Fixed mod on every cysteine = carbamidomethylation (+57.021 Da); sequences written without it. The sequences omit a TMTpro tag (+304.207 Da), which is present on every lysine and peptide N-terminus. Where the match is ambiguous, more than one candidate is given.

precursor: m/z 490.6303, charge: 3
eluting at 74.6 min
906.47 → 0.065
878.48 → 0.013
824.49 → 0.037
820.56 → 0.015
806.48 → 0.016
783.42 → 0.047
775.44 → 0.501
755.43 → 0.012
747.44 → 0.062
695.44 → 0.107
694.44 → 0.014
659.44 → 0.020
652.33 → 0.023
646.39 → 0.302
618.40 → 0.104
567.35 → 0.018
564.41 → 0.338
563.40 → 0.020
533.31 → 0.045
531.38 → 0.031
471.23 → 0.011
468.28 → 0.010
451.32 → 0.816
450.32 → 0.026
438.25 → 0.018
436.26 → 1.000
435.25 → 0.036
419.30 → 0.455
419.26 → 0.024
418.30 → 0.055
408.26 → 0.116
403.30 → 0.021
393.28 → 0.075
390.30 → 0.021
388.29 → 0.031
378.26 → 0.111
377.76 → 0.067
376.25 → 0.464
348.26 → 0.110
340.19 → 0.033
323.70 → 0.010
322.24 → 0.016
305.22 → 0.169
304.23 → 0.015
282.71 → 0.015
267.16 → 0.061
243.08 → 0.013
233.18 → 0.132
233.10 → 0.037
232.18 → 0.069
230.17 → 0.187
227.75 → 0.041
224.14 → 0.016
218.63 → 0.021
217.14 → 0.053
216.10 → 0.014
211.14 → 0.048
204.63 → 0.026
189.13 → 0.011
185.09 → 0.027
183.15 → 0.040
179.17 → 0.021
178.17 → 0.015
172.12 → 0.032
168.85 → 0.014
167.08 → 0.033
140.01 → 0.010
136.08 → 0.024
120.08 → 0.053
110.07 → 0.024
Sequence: MPLEMLK, 0.99
Matched intensity: 59% | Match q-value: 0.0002 | Protein: Polyphosphoinositide phosphatase (FIG4, Q92562) | Residues: 184-190 | Taxon: Homo sapiens | Precursor neutral mass: 1468.869 Da
Matched peaks: 451.32 [y1], 564.41 [y2], 282.71 [y2++], 695.44 [y3], 824.49 [y4], 436.26 [b1], 533.31 [b2], 646.39 [b3], 775.44 [b4], 906.47 [b5], 806.48 [y4-H2O], 408.26 [a1], 618.40 [a3], 747.44 [a4], 878.48 [a5], 183.15 [int(PL-CO)], 211.14 [int(PL)], 340.19 [int(PLE)], 471.23 [int(PLEM)], 305.22 [cleaved tag]

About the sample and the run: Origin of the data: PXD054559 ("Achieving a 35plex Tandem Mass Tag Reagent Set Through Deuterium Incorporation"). Organism: Homo sapiens. Sample details: material: cells. Protein digestion was performed with trypsin. Fragmentation mode: HCD.